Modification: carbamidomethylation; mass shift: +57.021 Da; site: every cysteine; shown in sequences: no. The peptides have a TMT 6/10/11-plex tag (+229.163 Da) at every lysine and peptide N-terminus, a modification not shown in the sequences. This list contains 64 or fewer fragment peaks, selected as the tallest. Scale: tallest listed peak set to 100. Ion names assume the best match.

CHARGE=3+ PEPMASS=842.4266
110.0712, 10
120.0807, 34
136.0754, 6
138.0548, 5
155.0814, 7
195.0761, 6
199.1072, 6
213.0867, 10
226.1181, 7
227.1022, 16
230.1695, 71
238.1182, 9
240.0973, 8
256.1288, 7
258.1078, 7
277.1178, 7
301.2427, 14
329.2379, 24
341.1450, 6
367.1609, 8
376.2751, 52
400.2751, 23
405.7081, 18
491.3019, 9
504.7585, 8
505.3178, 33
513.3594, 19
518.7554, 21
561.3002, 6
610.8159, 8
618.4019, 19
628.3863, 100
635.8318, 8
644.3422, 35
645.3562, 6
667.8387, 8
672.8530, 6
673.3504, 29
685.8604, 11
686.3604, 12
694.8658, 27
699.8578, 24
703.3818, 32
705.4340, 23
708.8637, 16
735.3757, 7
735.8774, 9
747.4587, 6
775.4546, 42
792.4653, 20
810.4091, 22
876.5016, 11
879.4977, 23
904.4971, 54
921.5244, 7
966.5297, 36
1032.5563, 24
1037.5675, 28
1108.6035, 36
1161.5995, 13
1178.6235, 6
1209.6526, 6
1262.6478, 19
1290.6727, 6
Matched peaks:
- y1 +K, 376.2751
- y2 +D, 491.3019
- y4 +PD, 703.3818
- b4, 673.3504
- b5 +H, 810.4091
- b5++, 405.7081
- b7++ +PE, 518.7554
- b9++ +IA, 610.8159
- b10++ +N, 667.8387
- y4-NH3, 686.3604
- a4, 645.3562
- immonium H, 110.0712
- immonium Y, 136.0754
- intact tag, 230.1695
Hits:
1. GAWEHPEIANPEYVPDDK - 0.90
Elemental formula: C109[13C]8H171N25[15N]2O35
Precursor mass error: -2.4 ppm
Matched intensity: 25%
Bond coverage: 8 of 17
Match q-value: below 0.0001
Protein: Calreticulin (Calr, P29413)
Species: Drosophila melanogaster
Precursor neutral mass: 2524.258 Da

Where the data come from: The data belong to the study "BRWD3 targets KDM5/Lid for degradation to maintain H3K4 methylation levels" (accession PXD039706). The biological material was derived from Drosophila melanogaster. Digestion protease: trypsin. MS/MS on Orbitrap Fusion, fragmentation by HCD.